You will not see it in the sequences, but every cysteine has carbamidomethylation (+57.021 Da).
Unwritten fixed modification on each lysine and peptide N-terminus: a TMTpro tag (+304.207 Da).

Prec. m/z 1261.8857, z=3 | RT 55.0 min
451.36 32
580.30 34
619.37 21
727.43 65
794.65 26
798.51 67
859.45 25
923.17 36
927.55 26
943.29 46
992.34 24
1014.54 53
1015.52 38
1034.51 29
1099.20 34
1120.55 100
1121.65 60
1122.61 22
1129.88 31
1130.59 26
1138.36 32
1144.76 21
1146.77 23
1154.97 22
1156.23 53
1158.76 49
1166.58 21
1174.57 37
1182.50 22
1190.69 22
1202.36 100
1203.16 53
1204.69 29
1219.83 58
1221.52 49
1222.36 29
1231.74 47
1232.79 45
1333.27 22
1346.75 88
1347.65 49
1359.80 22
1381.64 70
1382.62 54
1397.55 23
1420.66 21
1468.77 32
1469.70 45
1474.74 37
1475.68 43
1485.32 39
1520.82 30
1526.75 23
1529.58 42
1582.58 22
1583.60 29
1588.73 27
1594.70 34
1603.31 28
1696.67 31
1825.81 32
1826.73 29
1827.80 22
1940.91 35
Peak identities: 451.36 = y1, 580.30 = y2, 727.43 = y3, 798.51 = y4, 927.55 = y5, 1014.54 = y6, 1174.57 = y7, 1231.74 = y8, 1346.75 = y9, 1474.74 = y10, 794.65 = y11^2, 923.17 = y13^2, 1129.88 = y17^2, 1158.76 = y18^2, 1202.36 = y19^2, 1397.55 = y22^2, 1583.60 = y25^2, 619.37 = b3, 1120.55 = b7, 1221.52 = b8, 1381.64 = b9, 1468.77 = b10, 1582.58 = b12, 1696.67 = b13, 1825.81 = b14, 1034.51 = b16^2, 1099.20 = b17^2, 1219.83 = b19^2, 1529.58 = b25^2, 859.45 = b5-H2O, 1146.77 = b18-H2O^2, 1015.52 = y6 M+1, 1121.65 = b7 M+1, 1222.36 = b8 M+1, 1232.79 = y8 M+1, 1347.65 = y9 M+1, 1382.62 = b9 M+1, 1826.73 = b14 M+1
Proposed sequence: EGQEENETCSGGNENQELQDGCSEAFEK - high, 99%
Mods: only the fixed ones | Formula: C139[13C]14H237N39[15N]4O64S2 | Calculated mass: 3782.6405 Da | Error: -1.4 ppm | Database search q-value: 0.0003 | From protein: Elongation factor-like GTPase 1 (EFL1, Q7Z2Z2) | Species: Homo sapiens | Observed mass: 3782.635 Da | Order not fixed by the main ion series: E1-Q3, E4-N6

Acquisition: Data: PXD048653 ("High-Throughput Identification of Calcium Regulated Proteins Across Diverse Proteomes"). The sample derives from Homo sapiens. Recorded for this sample: strain: HEK293T; material: cell lysate, soluble fraction after heating; treatment: thermal gradient 42-62 °C (PISA); fraction: 2. Proteins were digested with trypsin. Spectra were acquired by CID fragmentation; the instrument was Orbitrap Eclipse. The fragment scans are low resolution (about ±0.5 m/z).